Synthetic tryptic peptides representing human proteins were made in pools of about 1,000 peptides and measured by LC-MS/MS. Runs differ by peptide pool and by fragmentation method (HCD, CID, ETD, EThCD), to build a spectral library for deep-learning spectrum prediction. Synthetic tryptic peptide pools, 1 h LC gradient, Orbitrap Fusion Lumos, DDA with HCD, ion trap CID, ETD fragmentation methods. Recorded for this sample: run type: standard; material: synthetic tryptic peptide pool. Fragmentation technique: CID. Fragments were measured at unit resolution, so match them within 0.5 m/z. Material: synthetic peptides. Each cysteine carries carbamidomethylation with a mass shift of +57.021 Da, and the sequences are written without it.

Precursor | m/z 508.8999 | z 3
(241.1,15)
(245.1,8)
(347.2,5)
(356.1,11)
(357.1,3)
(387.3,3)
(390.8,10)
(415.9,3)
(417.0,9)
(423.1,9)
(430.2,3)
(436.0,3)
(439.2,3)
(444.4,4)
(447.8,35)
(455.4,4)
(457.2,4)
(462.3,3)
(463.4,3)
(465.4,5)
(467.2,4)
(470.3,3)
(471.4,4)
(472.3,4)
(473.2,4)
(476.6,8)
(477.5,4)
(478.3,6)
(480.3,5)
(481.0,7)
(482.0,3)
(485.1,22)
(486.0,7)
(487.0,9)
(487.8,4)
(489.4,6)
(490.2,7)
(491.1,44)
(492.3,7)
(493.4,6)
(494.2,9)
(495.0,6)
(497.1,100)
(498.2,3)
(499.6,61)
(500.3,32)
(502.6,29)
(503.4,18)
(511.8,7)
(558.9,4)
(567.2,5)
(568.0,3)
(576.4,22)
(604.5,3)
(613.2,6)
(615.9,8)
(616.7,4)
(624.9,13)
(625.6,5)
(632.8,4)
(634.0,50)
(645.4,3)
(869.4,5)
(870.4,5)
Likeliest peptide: EEDEQNSGDVFKK [near certain]
Modified residues: none; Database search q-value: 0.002; Measured neutral mass: 1523.678 Da; Order not fixed by the main ion series: G8-D9, V10-K13
Matched peaks: b2-H2O 241.1 | y6²⁺ 347.2 | b3-H2O 356.1 | b3-H2O iso1 357.1 | y7²⁺ 390.8 | b7²⁺ or y11-H2O³⁺ 417.0 | y11³⁺ 423.1 | y8²⁺ 447.8 | b4-H2O 485.1 | b4-H2O iso1 486.0 | b9²⁺ 502.6 | y9²⁺ 511.8 | y10²⁺ 576.4 | b5-H2O 613.2 | y11-H2O²⁺ 624.9 | y11²⁺ 634.0